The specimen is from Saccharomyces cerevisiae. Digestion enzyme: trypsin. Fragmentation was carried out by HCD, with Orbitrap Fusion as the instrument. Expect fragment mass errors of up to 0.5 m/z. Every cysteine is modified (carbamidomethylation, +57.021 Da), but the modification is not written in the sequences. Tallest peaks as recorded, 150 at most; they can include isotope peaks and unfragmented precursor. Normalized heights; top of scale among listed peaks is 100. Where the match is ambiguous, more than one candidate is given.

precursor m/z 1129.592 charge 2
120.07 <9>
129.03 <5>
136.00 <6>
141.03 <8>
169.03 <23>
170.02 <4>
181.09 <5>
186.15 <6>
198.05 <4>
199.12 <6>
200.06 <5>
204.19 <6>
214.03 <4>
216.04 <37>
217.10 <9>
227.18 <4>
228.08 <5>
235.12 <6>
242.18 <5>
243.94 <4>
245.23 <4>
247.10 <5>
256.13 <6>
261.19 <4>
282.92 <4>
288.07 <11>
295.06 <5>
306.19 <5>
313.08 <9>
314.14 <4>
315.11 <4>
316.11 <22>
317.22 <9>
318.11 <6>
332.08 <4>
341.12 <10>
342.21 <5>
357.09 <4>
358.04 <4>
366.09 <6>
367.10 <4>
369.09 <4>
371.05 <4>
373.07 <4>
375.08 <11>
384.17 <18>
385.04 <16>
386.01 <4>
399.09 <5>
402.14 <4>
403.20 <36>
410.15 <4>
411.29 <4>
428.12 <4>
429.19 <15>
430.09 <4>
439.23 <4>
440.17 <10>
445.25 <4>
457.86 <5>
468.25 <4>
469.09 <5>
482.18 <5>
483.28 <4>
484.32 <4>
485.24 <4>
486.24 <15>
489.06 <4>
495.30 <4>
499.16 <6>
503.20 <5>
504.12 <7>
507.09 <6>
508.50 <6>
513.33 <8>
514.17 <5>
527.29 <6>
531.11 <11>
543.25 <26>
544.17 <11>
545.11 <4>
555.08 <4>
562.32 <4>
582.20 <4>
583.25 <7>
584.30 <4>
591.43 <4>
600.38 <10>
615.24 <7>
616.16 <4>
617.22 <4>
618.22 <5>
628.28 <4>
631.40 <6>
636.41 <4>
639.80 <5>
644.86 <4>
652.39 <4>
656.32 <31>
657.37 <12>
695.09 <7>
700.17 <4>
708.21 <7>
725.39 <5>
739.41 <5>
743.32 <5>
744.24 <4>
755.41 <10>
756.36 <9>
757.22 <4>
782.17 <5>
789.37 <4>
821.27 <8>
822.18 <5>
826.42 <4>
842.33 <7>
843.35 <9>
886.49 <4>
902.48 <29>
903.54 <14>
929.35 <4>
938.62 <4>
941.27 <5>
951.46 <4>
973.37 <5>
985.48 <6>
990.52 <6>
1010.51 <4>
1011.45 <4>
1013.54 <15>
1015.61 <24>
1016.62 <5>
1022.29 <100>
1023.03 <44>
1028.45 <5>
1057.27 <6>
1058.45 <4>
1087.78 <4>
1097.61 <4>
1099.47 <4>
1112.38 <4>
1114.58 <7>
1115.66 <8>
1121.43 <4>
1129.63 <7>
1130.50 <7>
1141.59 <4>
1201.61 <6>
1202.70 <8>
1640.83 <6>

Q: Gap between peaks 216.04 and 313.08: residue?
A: With a residue mass of 97.05, proline (P) matches the gap of 97.04.

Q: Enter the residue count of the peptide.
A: Peptide length = 23 residues.

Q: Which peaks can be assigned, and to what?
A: 204.19 y2 +GK, 332.08 y4 +GA, 429.19 y5 +P, 486.24 y6 +G, 543.25 y7 +G, 656.32 y8 +L, 755.41 y9 +V, 902.48 y10 +F, 1015.61 y11 +I, 1114.58 y12 +V, 1201.61 y13 +S, 1640.83 y17, 821.27 y17²⁺, 1022.29 y21²⁺, 216.04 b2 +SQ, 313.08 b3 +P, 384.17 b4 +A, 531.11 b5 +F, 618.22 b6 +S, 129.03 y1-H2O, 468.25 y6-H2O, 1097.61 y12-NH3, 198.05 b2-H2O, 199.12 b2-NH3, 295.06 b3-H2O, 366.09 b4-H2O, 513.33 b5-H2O, 600.38 b6-H2O, 503.20 a5, 120.07 immonium F, 430.09 y5 isotope, 544.17 y7 isotope, 657.37 y8 isotope, 903.54 y10 isotope, 1016.62 y11 isotope

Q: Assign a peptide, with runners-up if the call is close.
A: SQPAFSPDQVSVIFVLGGPGAGK, 99%

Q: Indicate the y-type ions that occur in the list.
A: y2, y4, y5, y6, y7, y8, y9, y10, y11, y12, y13, y17 and y21.